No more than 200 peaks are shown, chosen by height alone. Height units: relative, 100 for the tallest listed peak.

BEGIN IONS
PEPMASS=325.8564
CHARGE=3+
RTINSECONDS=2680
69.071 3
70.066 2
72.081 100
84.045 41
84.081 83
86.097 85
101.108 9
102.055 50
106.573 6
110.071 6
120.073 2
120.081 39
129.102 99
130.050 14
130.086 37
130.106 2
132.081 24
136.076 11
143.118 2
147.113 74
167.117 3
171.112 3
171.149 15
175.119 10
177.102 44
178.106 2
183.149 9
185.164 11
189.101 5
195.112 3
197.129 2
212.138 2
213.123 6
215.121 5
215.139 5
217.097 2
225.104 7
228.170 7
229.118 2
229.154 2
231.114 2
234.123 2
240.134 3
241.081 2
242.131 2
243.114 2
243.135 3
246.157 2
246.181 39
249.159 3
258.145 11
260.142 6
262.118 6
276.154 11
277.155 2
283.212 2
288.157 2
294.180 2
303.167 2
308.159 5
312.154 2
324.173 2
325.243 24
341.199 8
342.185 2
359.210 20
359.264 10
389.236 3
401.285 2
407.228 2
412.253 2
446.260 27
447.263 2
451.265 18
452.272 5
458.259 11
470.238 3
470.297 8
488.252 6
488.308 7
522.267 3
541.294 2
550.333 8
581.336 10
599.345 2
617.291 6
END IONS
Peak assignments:
| m/z | ion |
|---|---|
| 72.081 | immonium V |
| 84.045 | immonium E-H2O |
| 84.081 | immonium K-NH3 |
| 86.097 | immonium L/I |
| 101.108 | a1 |
| 102.055 | immonium E |
| 129.102 | y1-H2O |
| 130.086 | y1-NH3 |
| 130.106 | y1-H2O iso1 |
| 147.113 | y1 |
| 228.170 | y2-H2O |
| 229.154 | y2-NH3 |
| 242.131 | b2-H2O |
| 243.114 | b2-NH3 |
| 246.181 | y2 |
| 260.142 | b2 |
| 341.199 | b3-H2O |
| 342.185 | b3-NH3 |
| 359.210 | b3 |
| 359.264 | y3 |
| 470.238 | b4-H2O |
| 470.297 | y4-H2O |
| 488.252 | b4 |
| 488.308 | y4 |
| 617.291 | b5 |
Proposed sequence: KMVEEIVK, confident, 99%
Modified residues: none | Molecular formula: C43H78N10O13S | Theoretical neutral mass: 974.5471 Da | Mass error: +0.3 ppm | Precursor neutral mass: 974.547 Da | Order not fixed by the main ion series: K1-M2

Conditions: Peptides were produced with trypsin as the protease. The experiment used Q Exactive Plus as its mass spectrometer.